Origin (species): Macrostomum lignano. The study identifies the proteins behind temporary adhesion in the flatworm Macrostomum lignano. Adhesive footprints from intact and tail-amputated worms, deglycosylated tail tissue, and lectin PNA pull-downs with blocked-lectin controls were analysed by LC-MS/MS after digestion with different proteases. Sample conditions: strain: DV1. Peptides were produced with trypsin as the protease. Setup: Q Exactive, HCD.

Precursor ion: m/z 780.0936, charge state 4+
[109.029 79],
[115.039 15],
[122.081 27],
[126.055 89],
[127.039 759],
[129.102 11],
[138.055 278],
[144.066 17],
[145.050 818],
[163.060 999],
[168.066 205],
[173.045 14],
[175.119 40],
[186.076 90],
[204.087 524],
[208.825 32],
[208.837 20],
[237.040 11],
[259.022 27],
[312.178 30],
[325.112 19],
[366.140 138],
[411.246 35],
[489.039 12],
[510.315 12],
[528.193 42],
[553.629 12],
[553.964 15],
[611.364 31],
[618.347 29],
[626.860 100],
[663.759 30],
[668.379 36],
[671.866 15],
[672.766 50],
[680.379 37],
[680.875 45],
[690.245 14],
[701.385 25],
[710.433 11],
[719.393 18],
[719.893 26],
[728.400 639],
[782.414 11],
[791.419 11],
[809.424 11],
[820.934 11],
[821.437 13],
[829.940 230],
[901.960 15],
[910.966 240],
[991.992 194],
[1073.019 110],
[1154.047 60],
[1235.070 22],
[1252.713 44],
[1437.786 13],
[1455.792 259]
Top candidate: VSNKN(HexNAc2Hex9)VTVVHR
Match probability: 90%
Mods: an N-glycan of composition HexNAc2Hex9 on N5
Elemental formula: C123H209N21O71
Calculated mass: 3116.3389 Da
Precursor mass error: +2.0 ppm
Backbone bonds with an ion: 6 of 10
Precursor neutral mass: 3116.345 Da
What each peak is: 138.055 (HexNAc fragment oxonium), 144.066 (HexNAc fragment oxonium), 168.066 (HexNAc-2H2O oxonium), 175.119 (y1), 186.076 (HexNAc-H2O oxonium), 204.087 (HexNAc oxonium), 312.178 (y2), 366.140 (HexHexNAc oxonium), 411.246 (y3), 510.315 (y4), 528.193 (Hex2HexNAc oxonium), 553.629 (Y2³⁺), 553.964 (Y2³⁺ iso1), 611.364 (y5), 626.860 (Y0²⁺), 710.433 (y6), 728.400 (Y1²⁺), 829.940 (Y2²⁺), 910.966 (Y3²⁺), 991.992 (Y4²⁺), 1073.019 (Y5²⁺), 1252.713 (Y0), 1455.792 (Y1)